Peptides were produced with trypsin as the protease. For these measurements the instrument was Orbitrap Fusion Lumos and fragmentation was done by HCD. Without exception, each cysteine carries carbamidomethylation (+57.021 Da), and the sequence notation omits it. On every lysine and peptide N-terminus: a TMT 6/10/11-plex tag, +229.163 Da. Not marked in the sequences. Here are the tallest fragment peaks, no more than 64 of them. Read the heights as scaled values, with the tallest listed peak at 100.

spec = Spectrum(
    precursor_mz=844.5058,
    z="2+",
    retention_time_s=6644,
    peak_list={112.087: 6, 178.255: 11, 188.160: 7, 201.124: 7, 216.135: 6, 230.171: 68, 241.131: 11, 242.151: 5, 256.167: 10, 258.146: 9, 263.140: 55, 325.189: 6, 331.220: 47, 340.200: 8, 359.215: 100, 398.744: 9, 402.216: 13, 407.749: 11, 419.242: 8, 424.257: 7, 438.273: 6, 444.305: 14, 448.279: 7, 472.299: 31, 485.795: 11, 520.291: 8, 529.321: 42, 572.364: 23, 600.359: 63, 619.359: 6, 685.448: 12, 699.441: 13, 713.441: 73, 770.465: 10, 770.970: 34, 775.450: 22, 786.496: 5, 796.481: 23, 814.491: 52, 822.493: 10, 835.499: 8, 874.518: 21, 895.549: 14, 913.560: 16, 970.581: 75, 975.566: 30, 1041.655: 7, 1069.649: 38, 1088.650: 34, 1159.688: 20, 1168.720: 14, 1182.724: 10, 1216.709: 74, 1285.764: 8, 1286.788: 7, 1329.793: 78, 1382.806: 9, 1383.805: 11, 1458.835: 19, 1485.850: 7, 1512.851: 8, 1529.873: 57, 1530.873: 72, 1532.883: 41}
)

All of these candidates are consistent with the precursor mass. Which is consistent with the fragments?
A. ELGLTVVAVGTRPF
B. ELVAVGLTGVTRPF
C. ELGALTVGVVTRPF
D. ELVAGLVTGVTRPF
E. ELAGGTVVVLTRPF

C, i.e. ELGALTVGVVTRPF.

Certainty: almost certain, 99%
Annotation: 112.09: immonium R-NH3; 201.12: internal-TV; 230.17: intact tag; 242.15: internal-LGA; 256.17: internal-VGV; 258.15: internal-TVG; 263.14: y2; 331.22: a1; 359.22: b1; 402.22: y3-NH3; 419.24: y3; 444.31: a2; 472.30: b2; 520.29: y4; 529.32: b3; 572.36: a4; 600.36: b4; 619.36: y5; 685.45: a5; 713.44: b5; 775.45: y7; 786.50: a6; 796.48: b6-H2O; 814.49: b6; 835.50: precursor-H2O++; 874.52: y8; 895.55: b7-H2O; 913.56: b7; 970.58: b8; 975.57: y9; 1041.66: a9; 1069.65: b9; 1088.65: y10; 1159.69: y11; 1168.72: b10; 1216.71: y12; 1329.79: y13